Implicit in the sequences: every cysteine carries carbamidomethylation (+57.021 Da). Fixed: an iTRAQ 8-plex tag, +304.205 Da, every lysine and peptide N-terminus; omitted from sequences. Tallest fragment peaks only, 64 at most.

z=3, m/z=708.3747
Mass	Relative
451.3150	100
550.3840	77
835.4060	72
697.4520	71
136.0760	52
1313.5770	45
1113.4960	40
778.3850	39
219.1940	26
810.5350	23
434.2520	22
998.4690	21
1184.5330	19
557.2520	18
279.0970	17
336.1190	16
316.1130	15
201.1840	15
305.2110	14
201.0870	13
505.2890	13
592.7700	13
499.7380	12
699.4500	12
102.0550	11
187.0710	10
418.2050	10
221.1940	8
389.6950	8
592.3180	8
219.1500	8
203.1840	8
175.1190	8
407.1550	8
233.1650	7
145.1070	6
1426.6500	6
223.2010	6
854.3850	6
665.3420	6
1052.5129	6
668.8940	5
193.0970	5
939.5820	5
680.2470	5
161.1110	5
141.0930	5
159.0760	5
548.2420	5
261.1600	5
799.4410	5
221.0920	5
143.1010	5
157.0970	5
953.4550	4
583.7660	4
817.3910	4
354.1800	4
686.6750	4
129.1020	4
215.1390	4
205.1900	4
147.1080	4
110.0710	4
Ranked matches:
1) EASDAGYDAELFVK (confidence 99%)
Modified residues: only the fixed ones | Calculated mass: 2122.1044 Da | Precursor error: -1.0 ppm | Bonds covered: 12 of 13 | Source protein: ATP-citrate synthase (PTTT1_LOCUS11645, A0A8J9S2J9) | Species: Phaeodactylum tricornutum | Residues whose order the peaks leave open: D4-A5
Interpreted peaks: 102.06 (Imm-E), 136.08 (Imm-Y), 159.08 (int(AS)), 187.07 (int(DA)), 193.10 (int(GY-28)), 201.09 (int(AE)), 221.09 (int(GY)), 233.17 (int(LF-28)), 261.16 (int(LF)), 279.10 (int(YD)), 305.21 (whole tag), 316.11 (int(DAE)), 336.12 (int(GYD)), 407.16 (int(DAGY)), 434.25 (b1), 451.32 (y1), 505.29 (b2), 550.38 (y2), 592.32 (b3), 697.45 (y3), 778.39 (b5), 810.54 (y4), 817.39 (b6-18), 835.41 (b6), 939.58 (y5), 998.47 (b7), 1113.50 (b8), 1184.53 (b9), 1313.58 (b10), 1426.65 (b11)

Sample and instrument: Species sampled: Phaeodactylum tricornutum. The sample: material: cells. Proteins were digested with trypsin. Data acquired on LTQ Orbitrap Velos.